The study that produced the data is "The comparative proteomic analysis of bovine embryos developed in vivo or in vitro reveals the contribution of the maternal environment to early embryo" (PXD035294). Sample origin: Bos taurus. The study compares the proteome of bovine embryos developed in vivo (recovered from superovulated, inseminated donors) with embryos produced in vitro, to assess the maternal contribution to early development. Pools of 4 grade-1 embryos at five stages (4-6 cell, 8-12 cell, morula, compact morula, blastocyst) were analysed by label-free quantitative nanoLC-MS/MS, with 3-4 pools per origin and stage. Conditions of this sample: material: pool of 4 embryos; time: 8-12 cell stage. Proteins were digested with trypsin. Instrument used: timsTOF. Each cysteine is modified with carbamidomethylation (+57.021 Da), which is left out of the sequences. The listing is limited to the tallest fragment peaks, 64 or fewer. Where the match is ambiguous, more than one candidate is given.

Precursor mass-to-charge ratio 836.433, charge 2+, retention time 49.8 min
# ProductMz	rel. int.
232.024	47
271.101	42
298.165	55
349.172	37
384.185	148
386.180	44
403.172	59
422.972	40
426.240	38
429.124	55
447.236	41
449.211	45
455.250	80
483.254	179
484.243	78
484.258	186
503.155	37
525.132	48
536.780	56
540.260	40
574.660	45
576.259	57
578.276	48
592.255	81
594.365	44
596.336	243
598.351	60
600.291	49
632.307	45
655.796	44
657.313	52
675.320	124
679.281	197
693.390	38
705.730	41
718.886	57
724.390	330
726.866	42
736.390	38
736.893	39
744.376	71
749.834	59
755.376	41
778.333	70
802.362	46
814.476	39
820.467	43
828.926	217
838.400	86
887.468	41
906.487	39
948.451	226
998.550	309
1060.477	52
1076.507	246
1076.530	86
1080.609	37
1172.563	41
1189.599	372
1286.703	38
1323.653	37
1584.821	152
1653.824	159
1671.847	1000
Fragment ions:
y3: 349.172
y5: 592.255
y6: 679.281
y9: 948.451
y10: 1076.530
y11: 1189.599
y14++: 744.376
y15: 1584.821
b4: 384.185
b5: 483.254
b6: 596.336
b7: 724.390
b11: 1080.609
y11-NH3: 1172.563
b8-NH3: 820.467
precursor: 1671.847
First choice: SPQAVLQLGVSNEDSK
How sure: confident, 99%
Mods: none; Formula: C70H118N20O27; Monoisotopic mass: 1670.8475 Da; Intensity explained: 50%; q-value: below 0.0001; Source protein: COMM domain containing 10 (COMMD10, A4FUB5); Precursor neutral mass: 1670.851 Da